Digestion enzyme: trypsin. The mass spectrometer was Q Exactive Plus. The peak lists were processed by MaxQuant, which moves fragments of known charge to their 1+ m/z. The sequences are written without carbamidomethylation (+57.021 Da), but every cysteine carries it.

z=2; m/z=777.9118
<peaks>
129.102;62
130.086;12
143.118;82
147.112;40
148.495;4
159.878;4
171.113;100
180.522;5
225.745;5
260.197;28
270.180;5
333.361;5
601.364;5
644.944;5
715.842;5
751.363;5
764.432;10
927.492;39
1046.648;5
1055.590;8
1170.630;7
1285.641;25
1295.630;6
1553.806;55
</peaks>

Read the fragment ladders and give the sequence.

The neutral mass is 1553.809 Da for the 2+ precursor at m/z 777.9118.

y series from the C-terminal end, starting value H2O + H+ (19.018):
y1 147.112: +128.094 = K
y2 260.197: +113.085 = L/I
y? 601.364: +341.167 = an open gap
y? 764.432: +163.068 = Y
y? 927.492: +163.060 = Y
y? 1055.590: +128.098 = K
y? 1285.641: +230.051 = tentatively D + D
Remaining mass between the last y ion and MH+: 269.18 = a mass that would fit L/I + R

b ladder from the N-terminus, baseline proton = 1.007:
b2 171.113: +170.106 = a mass that would fit A + V, or G + L/I
b3 270.180: +99.067 = V
b? 1295.630: +1025.450 = an open gap
Difference between MH+ less water and the last b ion: 241.18 = a mass that would fit K + L/I

Putting the steps together: [gap 170.106]V[gap 230.051]KYY[gap 341.167]LK. This is not a full sequence. L is written for L/I.

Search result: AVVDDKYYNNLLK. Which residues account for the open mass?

170.106 = AV (calculated 170.106)
230.051 = DD (calculated 230.054)
341.167 = NNL (calculated 341.170)
The whole peptide comes to 1553.809 Da, against 1553.809 measured.

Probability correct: 99%
Explained peaks:
| m/z | ion |
|---|---|
| 129.102 | y1-H2O |
| 130.086 | y1-NH3 |
| 143.118 | a2 |
| 147.112 | y1 |
| 171.113 | b2 |
| 260.197 | y2 |
| 270.180 | b3 |
| 601.364 | y5 |
| 764.432 | y6 |
| 927.492 | y7 |
| 1055.590 | y8 |
| 1285.641 | y10 |
| 1295.630 | b11 |